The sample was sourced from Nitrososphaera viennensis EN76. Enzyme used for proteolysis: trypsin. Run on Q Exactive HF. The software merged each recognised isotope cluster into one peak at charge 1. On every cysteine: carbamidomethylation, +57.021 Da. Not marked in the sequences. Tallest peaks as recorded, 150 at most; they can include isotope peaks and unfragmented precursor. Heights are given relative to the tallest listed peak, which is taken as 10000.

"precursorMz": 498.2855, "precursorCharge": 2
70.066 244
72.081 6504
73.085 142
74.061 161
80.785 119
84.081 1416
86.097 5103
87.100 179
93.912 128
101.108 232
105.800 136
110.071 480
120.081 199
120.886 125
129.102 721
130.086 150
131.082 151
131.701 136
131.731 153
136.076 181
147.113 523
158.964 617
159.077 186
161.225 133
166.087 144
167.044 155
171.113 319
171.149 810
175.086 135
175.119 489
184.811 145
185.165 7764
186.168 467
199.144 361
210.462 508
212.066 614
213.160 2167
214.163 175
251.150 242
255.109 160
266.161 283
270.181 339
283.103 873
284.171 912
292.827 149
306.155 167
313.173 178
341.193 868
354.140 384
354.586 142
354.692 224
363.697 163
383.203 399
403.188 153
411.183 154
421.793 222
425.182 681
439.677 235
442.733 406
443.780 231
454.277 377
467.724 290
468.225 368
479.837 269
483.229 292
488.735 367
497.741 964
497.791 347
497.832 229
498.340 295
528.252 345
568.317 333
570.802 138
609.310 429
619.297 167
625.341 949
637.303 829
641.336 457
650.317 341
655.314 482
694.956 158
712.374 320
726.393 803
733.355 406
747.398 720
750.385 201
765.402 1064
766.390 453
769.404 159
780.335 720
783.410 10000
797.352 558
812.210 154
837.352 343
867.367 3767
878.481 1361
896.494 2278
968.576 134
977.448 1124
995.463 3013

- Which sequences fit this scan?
  VLGTGNLGHK
P(correct): 99%
Other candidates: none close

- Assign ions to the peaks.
  immonium V = 72.081 | immonium V iso1 = 73.085 | immonium T = 74.061 | immonium K-NH3 = 84.081 | immonium L/I = 86.097 | immonium L/I iso1 = 87.100 | immonium K = 101.108 | immonium H = 110.071 | y1-H2O = 129.102 | y1-NH3 = 130.086 | GT-CO internal = 131.082 | y1 = 147.113 | GT internal = 159.077 | LG internal = 171.113 | a2 = 185.165 | a2 iso1 = 186.168 | b2 = 213.160 | b2 iso1 = 214.163 | y2-H2O = 266.161 | b3 = 270.181 | y2 = 284.171 | y6++ = 313.173 | y3 = 341.193 | y7-H2O++ = 354.692 | y7++ = 363.697 | y8-H2O++ = 383.203 | y4 = 454.277 | y5 = 568.317 | y6 = 625.341 | y7 = 726.393 | y8-H2O = 765.402 | y8-NH3 = 766.390 | y8 = 783.410 | y9-H2O = 878.481 | y9 = 896.494